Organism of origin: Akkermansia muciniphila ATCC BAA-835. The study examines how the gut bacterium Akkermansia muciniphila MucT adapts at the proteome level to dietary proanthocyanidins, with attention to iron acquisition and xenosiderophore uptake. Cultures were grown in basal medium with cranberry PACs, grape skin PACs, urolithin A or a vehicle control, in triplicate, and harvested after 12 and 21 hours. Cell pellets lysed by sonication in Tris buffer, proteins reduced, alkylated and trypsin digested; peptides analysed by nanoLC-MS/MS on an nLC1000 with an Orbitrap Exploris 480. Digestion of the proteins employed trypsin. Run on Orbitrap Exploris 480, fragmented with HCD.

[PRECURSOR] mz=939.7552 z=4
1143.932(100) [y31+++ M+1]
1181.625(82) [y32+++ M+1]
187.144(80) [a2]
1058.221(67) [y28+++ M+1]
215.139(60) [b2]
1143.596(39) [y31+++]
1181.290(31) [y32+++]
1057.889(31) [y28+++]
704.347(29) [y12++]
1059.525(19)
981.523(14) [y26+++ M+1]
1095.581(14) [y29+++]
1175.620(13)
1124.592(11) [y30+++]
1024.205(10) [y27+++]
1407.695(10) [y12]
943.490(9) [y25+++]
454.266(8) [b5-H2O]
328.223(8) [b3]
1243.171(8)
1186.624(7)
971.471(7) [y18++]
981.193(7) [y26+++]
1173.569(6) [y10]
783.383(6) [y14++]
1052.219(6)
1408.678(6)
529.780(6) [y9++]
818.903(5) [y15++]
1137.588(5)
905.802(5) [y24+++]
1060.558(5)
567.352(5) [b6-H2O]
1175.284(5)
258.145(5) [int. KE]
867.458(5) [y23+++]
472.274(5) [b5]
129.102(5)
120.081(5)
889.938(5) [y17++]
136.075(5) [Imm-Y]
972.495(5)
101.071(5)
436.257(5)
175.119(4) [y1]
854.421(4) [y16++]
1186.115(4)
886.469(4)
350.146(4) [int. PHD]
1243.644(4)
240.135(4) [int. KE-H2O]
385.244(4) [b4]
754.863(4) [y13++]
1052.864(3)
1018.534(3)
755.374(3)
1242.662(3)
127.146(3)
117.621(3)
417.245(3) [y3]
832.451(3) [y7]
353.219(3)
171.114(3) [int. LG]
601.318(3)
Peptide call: TLLGSITEILDYLRILYAAAGTPHDPETGKELER 99%
Chemical formula: C168H271N43O54
Theoretical neutral mass: 3754.9782 Da
Mass error: +3.6 ppm
Share of listed intensity explained: 84%
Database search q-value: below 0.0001
Protein match: UvrABC system protein A (Amuc_1452, B2UL01)
Organism: Akkermansia muciniphila
Residues the ladder does not order: T1-L2, Y12-L16, P23-H24, P26-E27, T28-E31, L32-E33